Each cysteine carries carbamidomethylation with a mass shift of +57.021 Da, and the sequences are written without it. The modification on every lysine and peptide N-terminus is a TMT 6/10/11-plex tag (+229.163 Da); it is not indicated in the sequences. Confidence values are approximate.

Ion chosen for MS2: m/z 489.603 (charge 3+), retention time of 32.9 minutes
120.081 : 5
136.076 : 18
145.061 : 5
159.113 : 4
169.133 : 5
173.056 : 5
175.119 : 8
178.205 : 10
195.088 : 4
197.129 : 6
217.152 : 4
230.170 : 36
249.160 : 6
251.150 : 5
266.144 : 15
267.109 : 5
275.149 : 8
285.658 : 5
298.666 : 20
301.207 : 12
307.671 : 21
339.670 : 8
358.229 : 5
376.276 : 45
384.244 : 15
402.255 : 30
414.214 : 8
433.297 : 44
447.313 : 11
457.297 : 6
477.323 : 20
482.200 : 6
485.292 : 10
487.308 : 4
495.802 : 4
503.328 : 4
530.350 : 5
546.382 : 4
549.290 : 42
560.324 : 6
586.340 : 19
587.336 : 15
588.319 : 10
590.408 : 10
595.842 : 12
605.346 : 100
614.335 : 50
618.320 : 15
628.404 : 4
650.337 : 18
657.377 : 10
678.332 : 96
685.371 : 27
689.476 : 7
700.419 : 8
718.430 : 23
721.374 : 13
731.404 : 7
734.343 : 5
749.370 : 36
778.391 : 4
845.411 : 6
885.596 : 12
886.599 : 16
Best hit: VFEIAM(ox)ELNR, probability 65%
Interpreted peaks: [(175.119, "y(1) +R"), (266.144, "y(4)++ +ELN"), (678.332, "y(5) +M(ox)"), (339.670, "y(5)++"), (749.370, "y(6) +A"), (605.346, "b(3) +VFE"), (718.430, "b(4) +I"), (845.411, "y(7)-NH3"), (587.336, "b(3)-H2O"), (700.419, "b(4)-H2O"), (120.081, "F immonium"), (230.170, "tag ion")]

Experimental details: Material from Mus musculus was analysed. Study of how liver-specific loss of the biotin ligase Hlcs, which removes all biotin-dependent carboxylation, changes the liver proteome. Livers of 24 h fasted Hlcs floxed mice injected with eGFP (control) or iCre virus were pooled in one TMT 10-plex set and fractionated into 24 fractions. The sample: run type: fraction series; material: liver; genotype: Hlcs floxed; time: 24 h fasted; tmt mix: eGFP-injected control and iCre-injected Hlcs liver knockout; fraction: 18. Digestion enzyme: trypsin. Spectra were recorded on Orbitrap Fusion Lumos using HCD fragmentation.